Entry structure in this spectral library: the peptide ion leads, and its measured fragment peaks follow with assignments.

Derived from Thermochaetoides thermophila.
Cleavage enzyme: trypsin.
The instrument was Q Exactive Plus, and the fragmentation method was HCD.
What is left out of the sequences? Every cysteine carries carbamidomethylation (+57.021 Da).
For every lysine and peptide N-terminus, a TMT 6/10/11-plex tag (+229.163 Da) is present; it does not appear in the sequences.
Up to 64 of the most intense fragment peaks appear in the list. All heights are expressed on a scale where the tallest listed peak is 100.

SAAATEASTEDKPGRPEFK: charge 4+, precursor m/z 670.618
102.055;5 "imm E"
173.465;4
230.170;23 "cleaved tag"
307.178;6
317.202;5 "b1"
371.700;9
375.222;4 "y4 2+"
376.275;5 "y1"
388.238;5 "b2"
416.224;4
459.276;12 "b3"
472.627;8
472.962;100 "y8 3+"
511.304;9 "y9 3+"
523.344;9 "y2"
530.312;34 "b4"
588.001;7 "y11 3+"
613.351;8 "b5-H2O"
617.011;8 "y12 3+"
631.361;17 "b5"
631.881;9
635.014;4
636.908;4
637.911;6
640.691;17 "y13 3+"
644.346;25 "b15 3+"
648.407;4
659.615;11
659.865;15
661.616;4
661.863;6
663.116;5
663.365;4
665.868;4
666.117;32 "precursor-H2O 4+"
666.368;32 "precursor-NH3 4+"
683.705;4 "y14 3+"
700.426;4 "y8-NH3 2+"
708.939;19 "y8 2+"
717.386;5 "y15 3+"
719.712;6 "b17 3+"
741.068;5 "y16 3+"
749.439;29 "y4"
760.404;21 "b6"
764.744;6 "y17 3+"
766.452;10 "y9 2+"
774.737;7
788.424;8 "y18 3+"
810.929;12 "b12 2+"
817.436;14
830.976;10 "y10 2+"
831.456;9
832.445;4
835.776;4
841.115;8
841.448;31
881.498;12 "y11 2+"
916.502;5 "y12-NH3 2+"
925.014;17 "y12 2+"
960.532;10 "y13 2+"
1025.057;4 "y14 2+"
1148.569;4 "b10"
1186.114;7
1263.591;18 "b11"
P(correct): 0.99

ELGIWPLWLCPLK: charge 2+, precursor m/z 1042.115
115.789;3
115.845;3
115.850;3
139.526;3
159.091;10 "imm W"
173.464;26
173.474;7
183.148;5 "internal-PL-CO"
211.143;3 "internal-PL"
230.169;36 "cleaved tag"
248.179;6
331.217;9 "a1"
359.212;31 "b1"
376.274;38 "y1"
397.220;7 "internal-IWP"
444.301;7 "a2"
472.296;18 "b2"
482.309;3
489.358;5 "y2"
510.308;5 "internal-IWPL"
528.315;3
529.317;62 "b3"
583.301;3 "internal-WPLW"
585.411;3
586.411;85 "y3"
614.406;33 "a4"
641.404;6
642.347;3
642.401;100 "b4"
670.336;5 "internal-PLWLC"
699.422;3
721.414;5 "y9 2+"
721.913;5 "y9 2+ isotope"
746.442;58 "y4"
784.493;8
800.484;22 "a5"
807.426;3
827.478;3
828.481;81 "b5"
828.573;3
859.525;33 "y5"
925.532;8 "b6"
1010.615;4 "a7"
1033.111;3 "precursor-H2O 2+"
1033.600;6 "precursor-NH3 2+"
1038.618;26 "b7"
1045.604;33 "y6"
1098.617;3
1100.619;3
1158.688;7 "y7"
1196.705;9 "a8"
1224.698;10 "b8"
1254.735;3
1255.740;81 "y8"
1337.786;9 "b9"
1376.269;3
1407.800;3
1441.817;28 "y9"
1469.827;3
1497.809;9 "b10"
1611.917;5 "y11"
1926.086;4
1931.625;4
1931.957;3
P(correct): 0.99

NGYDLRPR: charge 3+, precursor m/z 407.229
110.071;2
112.087;4 "imm R-NH3"
115.086;3
116.016;2
136.075;13 "imm Y"
156.113;3
158.092;2 "y1-NH3"
173.149;2
173.470;2
175.118;17 "y1"
214.640;3 "y3 2+"
227.102;2
230.170;16 "cleaved tag"
247.196;2
248.180;3
253.165;11
255.144;6 "y2-NH3"
262.668;3 "y4-NH3 2+"
270.192;3 "internal-LR"
271.181;100 "y4 2+"
272.170;27 "y2"
282.155;2
316.217;2 "a1"
344.212;8 "b1"
358.228;6
369.220;2
369.246;2
372.215;3
373.238;2 "a2"
375.253;4
376.275;13
385.254;6
401.233;18 "b2"
409.240;3
411.245;9 "y3-NH3"
424.579;5
427.250;2
443.786;3
456.265;4
463.306;7
470.262;7
475.343;7
490.263;3
492.293;3
495.758;2
501.300;3
518.258;9
524.329;7 "y4-NH3"
531.776;3
532.281;4
536.302;6 "a3"
541.356;2 "y4"
564.297;9 "b3"
576.392;2
586.376;2
604.385;2
607.338;6
639.356;7 "y5-NH3"
656.378;2 "y5"
657.361;2
662.298;3 "b4-NH3"
673.443;3
679.323;48 "b4"
859.444;2 "y7-NH3"
P(correct): 0.99

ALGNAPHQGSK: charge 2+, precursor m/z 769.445
156.122;3
158.136;3
173.469;22
176.159;3
230.169;35 "cleaved tag"
235.118;4 "internal-PH"
248.180;3
262.150;4
273.211;9 "a1"
301.207;26 "b1"
376.274;14 "y1"
386.296;8 "a2"
393.227;2 "y5 2+"
414.290;18 "b2"
441.755;4 "y6 2+"
445.754;3 "b7 2+"
454.267;3
463.307;9 "y2"
471.312;12 "b3"
520.328;33 "y3"
557.359;4 "a4"
585.354;45 "b4"
595.070;2
619.343;11 "y10 2+"
628.397;26 "a5"
630.375;3 "y4-H2O"
631.363;7 "y4-NH3"
648.387;30 "y4"
656.391;60 "b5"
682.370;3
690.881;6
691.381;8
725.373;5
727.381;5
751.927;3
753.444;4 "b6"
760.439;24 "precursor-H2O 2+"
760.934;47 "precursor-NH3 2+"
785.448;14 "y5"
795.424;2
862.507;7 "a7"
864.482;5 "y6-H2O"
882.497;100 "y6"
890.501;19 "b7"
907.531;4
953.537;13 "y7"
990.565;7 "a8"
1018.560;18 "b8"
1067.578;10 "y8"
1075.581;4 "b9"
1123.588;3
1124.598;26 "y9"
1162.606;5 "b10"
1180.624;8
1220.651;2 "y10-NH3"
1237.679;18 "y10"
1306.016;2
1308.726;14
1362.735;5
1363.731;10
1379.758;12
1380.755;55
1381.758;61
1474.690;3
P(correct): 0.99

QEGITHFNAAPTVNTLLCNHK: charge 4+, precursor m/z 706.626
110.071;74 "imm H"
120.081;12 "imm F"
173.466;13
199.108;9 "internal-PT"
230.170;26 "cleaved tag"
248.180;15
257.171;14 "y2 2+"
262.118;9 "internal-FN"
280.165;9
314.192;8 "y3 2+"
333.155;14 "internal-FNA"
376.275;54 "y1"
394.207;14 "y4 2+"
412.217;14 "internal-PTVN"
434.247;26
439.239;21 "b6-H2O 2+"
448.245;62 "b6 2+"
450.749;17 "y5 2+"
487.270;9 "b2"
495.256;10
507.782;12
513.334;39 "y2"
521.779;28 "b7 2+"
544.293;16 "b3"
564.803;12
578.800;96 "b8 2+"
600.322;9
604.314;10
614.319;95 "b9 2+"
627.378;37 "y3"
629.381;11 "a4"
641.327;11 "b10-NH3 2+"
649.838;91 "b10 2+"
657.377;44 "b4"
664.372;17 "y9 2+"
673.718;14
702.375;16 "precursor-NH3 4+"
702.624;17 "precursor-NH3 4+ isotope"
714.391;9
714.896;10 "y10 2+"
739.883;32 "b12-H2O 2+"
740.404;25
741.418;9
748.888;27 "b12 2+"
754.416;13 "y11-H2O 2+"
754.911;29 "y11-NH3 2+"
758.424;97 "b5"
763.421;100 "y11 2+"
770.381;12 "y4-NH3"
787.408;82 "y4"
798.427;15 "b13 2+"
798.933;30 "y12 2+"
834.458;10 "y13 2+"
855.444;23 "b14 2+"
883.467;12 "y5-NH3"
891.480;10 "y14 2+"
895.483;20 "b6"
896.962;23 "b15-H2O 2+"
900.492;66 "y5"
905.968;12 "b15 2+"
1013.579;19 "y6"
1114.623;12 "y7"
1228.666;20 "y8"
1298.669;19 "b10"
P(correct): 0.98

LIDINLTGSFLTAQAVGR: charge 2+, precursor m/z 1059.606
101.071;5 "imm Q"
110.071;9
112.086;4 "imm R-NH3"
117.733;8
117.789;8
117.794;5
120.080;8 "imm F"
136.075;10
143.117;5
158.092;4 "y1-NH3"
159.091;6
173.464;30
173.474;7
175.118;16 "y1"
230.170;64 "cleaved tag"
232.140;5 "y2"
248.180;17
315.259;24 "a1"
343.253;55 "b1"
376.274;20
428.342;5 "a2"
456.337;25 "b2"
489.358;7
499.381;5
571.364;100 "b3"
601.344;5 "y6"
656.454;5 "a4"
684.447;16 "b4"
702.391;12 "y7"
745.867;5
759.434;5
760.365;5
770.493;4 "a5"
798.490;36 "b5"
815.471;4 "y8"
883.577;4 "a6"
885.487;5
911.574;16 "b6"
962.539;7 "y9"
1012.621;10 "b7"
1037.597;12
1049.568;4 "y10"
1050.603;15 "precursor-H2O 2+"
1051.100;33 "precursor-NH3 2+"
1106.595;25 "y11"
1138.661;5 "b9-H2O"
1156.674;8 "b9"
1207.637;29 "y12"
1303.738;9 "b10"
1320.724;16 "y13"
1324.233;6
1406.739;4
1416.818;5 "b11"
1417.737;5 "y14-NH3"
1434.767;35 "y14"
1448.050;4
1547.850;30 "y15"
1619.818;4
1662.863;17 "y16"
1684.894;4
1775.977;13
1776.956;7
1931.398;7
1964.097;4
P(correct): 0.99